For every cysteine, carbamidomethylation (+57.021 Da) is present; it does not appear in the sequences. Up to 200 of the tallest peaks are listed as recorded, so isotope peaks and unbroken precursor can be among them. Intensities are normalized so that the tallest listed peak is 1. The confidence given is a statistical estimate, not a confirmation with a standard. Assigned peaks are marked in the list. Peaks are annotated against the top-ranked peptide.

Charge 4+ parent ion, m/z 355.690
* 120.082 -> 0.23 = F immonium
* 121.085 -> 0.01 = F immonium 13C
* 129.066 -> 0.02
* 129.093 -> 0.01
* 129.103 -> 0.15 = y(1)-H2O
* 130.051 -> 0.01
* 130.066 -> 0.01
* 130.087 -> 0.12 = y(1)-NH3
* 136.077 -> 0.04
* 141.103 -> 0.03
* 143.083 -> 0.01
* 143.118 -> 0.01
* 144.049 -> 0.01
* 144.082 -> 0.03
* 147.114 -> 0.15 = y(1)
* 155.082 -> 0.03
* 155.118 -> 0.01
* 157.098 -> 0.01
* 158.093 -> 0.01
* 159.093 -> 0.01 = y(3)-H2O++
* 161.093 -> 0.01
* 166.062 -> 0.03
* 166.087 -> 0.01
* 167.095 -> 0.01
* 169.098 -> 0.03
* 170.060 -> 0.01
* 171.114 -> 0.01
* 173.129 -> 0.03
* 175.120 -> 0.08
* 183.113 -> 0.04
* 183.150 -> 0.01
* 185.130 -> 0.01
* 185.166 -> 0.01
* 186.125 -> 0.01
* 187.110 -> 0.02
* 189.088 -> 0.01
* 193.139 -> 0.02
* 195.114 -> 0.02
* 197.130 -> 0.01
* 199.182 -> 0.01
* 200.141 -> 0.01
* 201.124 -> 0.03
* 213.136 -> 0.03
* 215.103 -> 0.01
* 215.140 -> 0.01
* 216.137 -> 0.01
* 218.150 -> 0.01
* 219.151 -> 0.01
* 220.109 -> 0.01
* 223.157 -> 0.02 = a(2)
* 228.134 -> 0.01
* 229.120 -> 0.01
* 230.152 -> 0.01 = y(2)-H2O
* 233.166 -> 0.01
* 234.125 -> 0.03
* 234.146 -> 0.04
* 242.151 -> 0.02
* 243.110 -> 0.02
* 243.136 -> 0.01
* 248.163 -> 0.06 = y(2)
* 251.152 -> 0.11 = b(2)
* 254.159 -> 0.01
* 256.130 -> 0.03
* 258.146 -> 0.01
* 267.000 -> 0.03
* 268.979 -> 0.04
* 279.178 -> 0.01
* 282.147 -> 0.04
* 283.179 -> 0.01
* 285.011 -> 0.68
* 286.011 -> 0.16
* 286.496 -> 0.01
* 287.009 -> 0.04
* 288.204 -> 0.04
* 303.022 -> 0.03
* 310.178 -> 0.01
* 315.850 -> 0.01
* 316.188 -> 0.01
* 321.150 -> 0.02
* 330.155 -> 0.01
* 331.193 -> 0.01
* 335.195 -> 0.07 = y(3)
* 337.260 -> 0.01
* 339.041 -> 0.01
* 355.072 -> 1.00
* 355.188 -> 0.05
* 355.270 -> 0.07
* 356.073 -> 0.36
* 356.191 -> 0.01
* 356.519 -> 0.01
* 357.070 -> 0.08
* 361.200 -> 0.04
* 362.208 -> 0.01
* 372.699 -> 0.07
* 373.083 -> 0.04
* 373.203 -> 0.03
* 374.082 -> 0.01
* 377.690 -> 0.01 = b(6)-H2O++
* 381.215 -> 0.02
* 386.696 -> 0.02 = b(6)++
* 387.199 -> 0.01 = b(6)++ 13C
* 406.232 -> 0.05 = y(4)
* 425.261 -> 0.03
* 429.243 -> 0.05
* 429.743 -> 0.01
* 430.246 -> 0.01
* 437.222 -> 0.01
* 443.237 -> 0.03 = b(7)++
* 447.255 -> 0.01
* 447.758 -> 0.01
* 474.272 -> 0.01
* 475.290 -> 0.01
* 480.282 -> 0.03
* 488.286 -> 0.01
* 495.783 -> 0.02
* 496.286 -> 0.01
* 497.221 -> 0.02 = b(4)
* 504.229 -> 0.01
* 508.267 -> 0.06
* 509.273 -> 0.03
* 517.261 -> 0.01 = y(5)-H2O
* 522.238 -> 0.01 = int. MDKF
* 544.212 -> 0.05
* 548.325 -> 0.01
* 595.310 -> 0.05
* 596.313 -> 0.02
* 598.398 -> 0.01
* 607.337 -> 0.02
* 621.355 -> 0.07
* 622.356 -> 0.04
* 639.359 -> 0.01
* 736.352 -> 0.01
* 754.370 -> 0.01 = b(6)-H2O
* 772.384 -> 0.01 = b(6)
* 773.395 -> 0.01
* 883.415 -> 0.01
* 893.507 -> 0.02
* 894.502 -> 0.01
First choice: LHMDKFIEASTK
Confidence: near certain, 99%
Close rivals: none
Formula: C63H102N16O19S | Calculated monoisotopic mass: 1418.7228 Da | Intensity explained: 20% | Bond coverage: 8 of 11 | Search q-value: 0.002 | Neutral mass: 1418.731 Da

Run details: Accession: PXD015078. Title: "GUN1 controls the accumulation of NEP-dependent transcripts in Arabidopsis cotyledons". The sample under study is from Arabidopsis thaliana. The sample was digested using trypsin. Spectra from Q Exactive.